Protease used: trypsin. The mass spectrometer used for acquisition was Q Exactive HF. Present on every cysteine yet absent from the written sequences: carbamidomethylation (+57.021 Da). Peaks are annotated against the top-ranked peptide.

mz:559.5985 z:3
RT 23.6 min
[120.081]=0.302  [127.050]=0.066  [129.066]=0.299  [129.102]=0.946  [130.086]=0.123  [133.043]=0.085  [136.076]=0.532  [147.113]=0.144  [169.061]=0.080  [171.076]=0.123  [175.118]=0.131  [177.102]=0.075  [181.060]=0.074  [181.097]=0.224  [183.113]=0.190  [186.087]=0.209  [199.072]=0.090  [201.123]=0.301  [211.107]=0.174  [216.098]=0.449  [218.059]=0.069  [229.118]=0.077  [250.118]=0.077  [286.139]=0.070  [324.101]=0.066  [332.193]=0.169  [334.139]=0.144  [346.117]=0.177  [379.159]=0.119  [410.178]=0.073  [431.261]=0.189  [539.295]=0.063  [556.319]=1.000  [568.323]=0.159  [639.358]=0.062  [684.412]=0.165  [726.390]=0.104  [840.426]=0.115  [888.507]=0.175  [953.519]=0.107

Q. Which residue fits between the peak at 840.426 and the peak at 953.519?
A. Between the peaks lies a gap of 113.093, matching leucine or isoleucine (L/I), for which the residue mass is 113.084.

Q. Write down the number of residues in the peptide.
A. 15 amino acid residues.

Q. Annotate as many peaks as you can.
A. y1-H2O at 129.102 | y1-NH3 at 130.086 | imm. C(cam) at 133.043 | imm. Y at 136.076 | y1 at 147.113 | b2-NH3 at 199.072 | b2 at 216.098 | y3 at 332.193 | internal CGQ at 346.117 | b3 at 379.159 | internal NSAH at 410.178 | y4 at 431.261 | y5 at 568.323 | y6 at 639.358 | y7 at 726.390 | y8 at 840.426 | y9 at 953.519

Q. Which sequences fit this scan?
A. TNYCGQLNSAHVGQK, probability 99%
Probable second peptide in the scan: EVGFKPAGGVR (2+), giving y1 at 175.118 | b2 at 229.118 | b3 at 286.139 | y6 at 556.319 | y7 at 684.412 | y9 at 888.507